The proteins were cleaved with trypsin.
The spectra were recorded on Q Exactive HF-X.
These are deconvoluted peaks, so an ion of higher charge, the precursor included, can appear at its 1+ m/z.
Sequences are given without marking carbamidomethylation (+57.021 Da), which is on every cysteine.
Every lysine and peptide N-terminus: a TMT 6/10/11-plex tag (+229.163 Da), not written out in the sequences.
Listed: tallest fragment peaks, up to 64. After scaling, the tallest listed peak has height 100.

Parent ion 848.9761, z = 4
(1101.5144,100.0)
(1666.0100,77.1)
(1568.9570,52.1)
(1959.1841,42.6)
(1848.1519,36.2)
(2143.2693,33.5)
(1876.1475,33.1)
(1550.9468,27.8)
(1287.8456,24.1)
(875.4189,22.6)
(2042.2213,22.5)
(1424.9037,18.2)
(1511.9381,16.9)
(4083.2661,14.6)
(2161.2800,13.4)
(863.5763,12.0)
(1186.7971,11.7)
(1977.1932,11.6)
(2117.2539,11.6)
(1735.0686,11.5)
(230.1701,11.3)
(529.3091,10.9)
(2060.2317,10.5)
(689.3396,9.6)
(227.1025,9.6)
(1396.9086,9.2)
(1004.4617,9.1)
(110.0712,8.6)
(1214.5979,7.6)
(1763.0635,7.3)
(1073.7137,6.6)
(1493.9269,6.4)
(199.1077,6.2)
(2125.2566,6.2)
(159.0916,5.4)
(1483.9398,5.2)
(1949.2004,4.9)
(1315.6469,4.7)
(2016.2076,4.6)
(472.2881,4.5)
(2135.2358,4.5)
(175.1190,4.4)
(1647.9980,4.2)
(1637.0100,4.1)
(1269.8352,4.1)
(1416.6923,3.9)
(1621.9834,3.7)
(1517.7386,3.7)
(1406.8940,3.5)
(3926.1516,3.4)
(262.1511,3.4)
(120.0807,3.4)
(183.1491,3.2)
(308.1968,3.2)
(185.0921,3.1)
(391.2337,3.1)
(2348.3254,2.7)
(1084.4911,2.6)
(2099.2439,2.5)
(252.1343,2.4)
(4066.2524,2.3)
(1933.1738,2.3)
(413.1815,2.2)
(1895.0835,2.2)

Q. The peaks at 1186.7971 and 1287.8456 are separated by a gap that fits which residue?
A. Delta = 101.0485; match: threonine (T) (residue mass 101.0477).

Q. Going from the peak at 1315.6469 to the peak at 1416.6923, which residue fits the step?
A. The residue matching the gap of 101.0454 is threonine (T), residue mass 101.0477.

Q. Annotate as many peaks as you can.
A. 175.1190 y1; 262.1511 y2; 472.2881 y4; 529.3091 y5; 689.3396 y6; 875.4189 y7; 1004.4617 y8; 1101.5144 y9; 1214.5979 y10; 1315.6469 y11; 1416.6923 y12; 1517.7386 y13; 863.5763 b3; 1073.7137 b5; 1186.7971 b6; 1287.8456 b7; 1424.9037 b8; 1511.9381 b9; 1568.9570 b10; 1666.0100 b11; 1763.0635 b12; 1876.1475 b13; 1977.1932 b14; 1084.4911 y9-NH3; 1269.8352 b7-H2O; 1406.8940 b8-H2O; 1493.9269 b9-H2O; 1550.9468 b10-H2O; 1647.9980 b11-H2O; 1959.1841 b14-H2O; 2060.2317 b15-H2O; 2161.2800 b16-H2O; 1396.9086 a8; 1483.9398 a9; 1735.0686 a12; 1848.1519 a13; 1949.2004 a14; 199.1077 internal-PE-CO; 227.1025 internal-PE; 252.1343 internal-GPP; 308.1968 internal-PPL; 413.1815 internal-PEW; 110.0712 immonium H; 159.0916 immonium W; 230.1701 whole tag

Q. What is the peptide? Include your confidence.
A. YLKPILTHSGPPLTTTLPEWCGPISR 0.99

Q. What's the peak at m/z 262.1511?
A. m/z 262.1511 corresponds to y2, i.e. the last 2 residues (SR), charge 1+.

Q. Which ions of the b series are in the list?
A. b3, b5, b6, b7, b8, b9, b10, b11, b12, b13 and b14.